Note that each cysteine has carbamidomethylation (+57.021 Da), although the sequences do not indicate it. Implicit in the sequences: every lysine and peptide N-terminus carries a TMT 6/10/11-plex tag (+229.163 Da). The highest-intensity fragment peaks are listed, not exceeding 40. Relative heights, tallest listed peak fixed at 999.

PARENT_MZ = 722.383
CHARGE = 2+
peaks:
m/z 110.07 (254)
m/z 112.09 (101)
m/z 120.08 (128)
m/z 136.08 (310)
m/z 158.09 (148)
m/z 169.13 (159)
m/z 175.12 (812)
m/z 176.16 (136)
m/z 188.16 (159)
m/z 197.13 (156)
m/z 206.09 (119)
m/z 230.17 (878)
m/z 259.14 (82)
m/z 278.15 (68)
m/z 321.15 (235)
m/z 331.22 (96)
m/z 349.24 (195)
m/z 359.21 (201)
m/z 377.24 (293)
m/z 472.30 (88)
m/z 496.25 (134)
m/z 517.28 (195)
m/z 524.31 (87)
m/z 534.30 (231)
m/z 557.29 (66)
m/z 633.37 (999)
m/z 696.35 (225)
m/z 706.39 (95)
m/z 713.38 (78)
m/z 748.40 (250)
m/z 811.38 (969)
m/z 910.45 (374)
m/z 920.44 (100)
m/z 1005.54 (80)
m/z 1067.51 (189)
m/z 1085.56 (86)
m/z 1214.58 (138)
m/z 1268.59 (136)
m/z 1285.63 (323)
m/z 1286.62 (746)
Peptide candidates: {"FFGDDVPVYR": "90%"}
Theoretical neutral mass: 1442.7397 Da; Share of listed intensity explained: 70%; Bonds covered: 6 of 9; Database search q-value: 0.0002; Source protein: RRM domain-containing protein (NEMVEDRAFT_v1g30522, A7RMK7); Residues: 130-139; Order not shown by the fragments: G3-D4, P7-Y9
Peak annotations: {"imm. R-NH3": 112.09, "imm. F": 120.08, "imm. Y": 136.08, "y1-NH3": 158.09, "internal VP-CO": 169.13, "y1": 175.12, "internal VP": 197.13, "cleaved tag": 230.17, "y2-NH3": 321.15, "a1": 349.24, "b1": 377.24, "y4-NH3": 517.28, "b2": 524.31, "y4": 534.30, "y5": 633.37, "b4": 696.35, "p-H2O^2": 713.38, "y6": 748.40, "b5": 811.38, "b6": 910.45, "y8": 920.44, "y9": 1067.51}

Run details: Sample origin: Nematostella vectensis. The sample: material: decellularized mesoglea (extracellular matrix). Protease: trypsin. The peptides were measured on Q Exactive.